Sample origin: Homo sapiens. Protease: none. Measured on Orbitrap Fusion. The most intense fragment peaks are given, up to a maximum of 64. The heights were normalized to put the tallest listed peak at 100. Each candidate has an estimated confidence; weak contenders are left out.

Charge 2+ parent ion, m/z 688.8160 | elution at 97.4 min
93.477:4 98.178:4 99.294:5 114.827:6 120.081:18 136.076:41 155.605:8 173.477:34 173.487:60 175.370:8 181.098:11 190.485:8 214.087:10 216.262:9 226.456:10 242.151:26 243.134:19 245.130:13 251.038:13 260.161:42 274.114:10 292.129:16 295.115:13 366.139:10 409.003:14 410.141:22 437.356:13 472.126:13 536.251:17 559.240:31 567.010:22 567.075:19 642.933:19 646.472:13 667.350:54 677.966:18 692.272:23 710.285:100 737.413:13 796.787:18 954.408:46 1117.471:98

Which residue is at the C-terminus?
Leucine or isoleucine, i.e. L/I.

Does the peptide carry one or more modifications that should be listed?
Yes. To be listed: oxidation on M2.

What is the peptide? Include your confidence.
1. FM[+15.9949]DVSNPFYQL - 0.99

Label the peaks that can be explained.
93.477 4 ?
98.178 4 ?
99.294 5 ?
114.827 6 ?
120.081 18 imm(F)
136.076 41 imm(Y)
155.605 8 ?
173.477 34 ?
173.487 60 ?
175.370 8 ?
181.098 11 ?
190.485 8 ?
214.087 10 ?
216.262 9 ?
226.456 10 ?
242.151 26 y2-H2O+
243.134 19 y2-NH3+
245.130 13 internal PF
251.038 13 ?
260.161 42 y2+
274.114 10 ?
292.129 16 internal YQ
295.115 13 b2+
366.139 10 ?
409.003 14 ?
410.141 22 b3+
437.356 13 ?
472.126 13 ?
536.251 17 internal PFYQ
559.240 31 ?
567.010 22 ?
567.075 19 ?
642.933 19 ?
646.472 13 ?
667.350 54 y5+
677.966 18 ?
692.272 23 b6-H2O+
710.285 100 b6+
737.413 13 ?
796.787 18 ?
954.408 46 b8+
1117.471 98 b9+

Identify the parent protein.
Protein polybromo-1 (PBRM1, Q86U86), residues 379 to 389.

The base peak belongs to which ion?
The peak at m/z 710.285 is assigned to b6+, which represents the first 6 residues (FMDVSN), charge 1+.

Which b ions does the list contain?
b2, b3, b6, b8 and b9.